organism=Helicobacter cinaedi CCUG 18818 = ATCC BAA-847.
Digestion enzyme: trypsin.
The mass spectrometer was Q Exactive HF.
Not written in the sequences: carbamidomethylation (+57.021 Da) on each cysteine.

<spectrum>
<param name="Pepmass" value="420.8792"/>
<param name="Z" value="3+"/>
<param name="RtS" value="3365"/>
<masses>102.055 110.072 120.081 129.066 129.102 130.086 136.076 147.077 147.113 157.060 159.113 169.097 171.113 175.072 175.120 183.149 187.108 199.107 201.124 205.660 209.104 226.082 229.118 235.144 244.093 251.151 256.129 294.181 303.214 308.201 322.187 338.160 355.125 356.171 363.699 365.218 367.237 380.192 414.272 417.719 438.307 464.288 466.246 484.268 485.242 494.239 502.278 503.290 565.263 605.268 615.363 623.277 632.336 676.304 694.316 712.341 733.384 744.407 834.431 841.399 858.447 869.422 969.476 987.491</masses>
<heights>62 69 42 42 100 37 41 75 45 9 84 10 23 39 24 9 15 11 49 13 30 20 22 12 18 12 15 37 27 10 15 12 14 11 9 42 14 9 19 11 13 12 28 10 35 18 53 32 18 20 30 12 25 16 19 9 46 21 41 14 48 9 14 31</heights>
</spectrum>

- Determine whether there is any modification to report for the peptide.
  None.

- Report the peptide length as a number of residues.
  Number of residues: 11.

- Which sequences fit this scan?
  SSVENELHAFK
Estimated probability: 0.99
Alternatives: n/a

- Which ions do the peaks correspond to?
  147.113 -> y1, 294.181 -> y2, 365.218 -> y3, 502.278 -> y4, 615.363 -> y5, 744.407 -> y6, 858.447 -> y7, 987.491 -> y8, 175.072 -> b2, 129.102 -> y1-18, 130.086 -> y1-17, 484.268 -> y4-18, 363.699 -> y6-18^2, 969.476 -> y8-18, 157.060 -> b2-18, 256.129 -> b3-18, 147.077 -> a2, 322.187 -> LHA internal, 356.171 -> HAF internal, 380.192 -> ELH internal, 494.239 -> NELH internal, 102.055 -> imm. E, 110.072 -> imm. H, 120.081 -> imm. F
Likely interfering peptide: VKIPPLTPTTEAEKR/4 at m/z 420.75, with 175.120 -> y1, 303.214 -> y2, 438.307 -> b4, 503.290 -> y4, 632.336 -> y5, 733.384 -> y6, 834.431 -> y7